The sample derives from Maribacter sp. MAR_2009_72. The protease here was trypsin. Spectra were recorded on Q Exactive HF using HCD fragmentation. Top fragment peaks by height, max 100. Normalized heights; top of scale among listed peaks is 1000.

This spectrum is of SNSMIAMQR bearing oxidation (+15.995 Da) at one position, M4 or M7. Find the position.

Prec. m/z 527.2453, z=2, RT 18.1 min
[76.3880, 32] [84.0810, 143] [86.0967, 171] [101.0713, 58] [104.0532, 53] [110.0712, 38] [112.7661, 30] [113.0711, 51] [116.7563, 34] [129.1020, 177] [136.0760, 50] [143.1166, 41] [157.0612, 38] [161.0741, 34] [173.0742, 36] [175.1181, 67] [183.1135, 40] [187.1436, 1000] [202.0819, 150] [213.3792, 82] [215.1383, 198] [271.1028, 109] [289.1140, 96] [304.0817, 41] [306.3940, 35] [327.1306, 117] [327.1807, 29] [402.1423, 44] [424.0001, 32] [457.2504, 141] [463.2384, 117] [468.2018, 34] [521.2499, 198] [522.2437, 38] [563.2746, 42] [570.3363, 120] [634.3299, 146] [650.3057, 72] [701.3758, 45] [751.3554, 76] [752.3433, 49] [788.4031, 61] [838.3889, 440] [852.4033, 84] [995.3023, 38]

It is on M7, making the peptide SNSMIAM[Oxidation]QR. The evidence from y_4 at 521.2499 and y_5 at 634.3299 fits M7 and not M4.

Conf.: near certain
Fragment ions: imm(L/I) at 86.0967; imm(Q) at 101.0713; imm(M) at 104.0532; y_1 at 175.1181; b_2 at 202.0819; b_3-H2O at 271.1028; b_3 at 289.1140; b_4-H2O at 402.1423; y_4-CH4SO at 457.2504; y_4 at 521.2499; y_5-CH4SO at 570.3363; y_5 at 634.3299; y_6-CH4SO at 701.3758; y_7-CH4SO at 788.4031; y_7 at 852.4033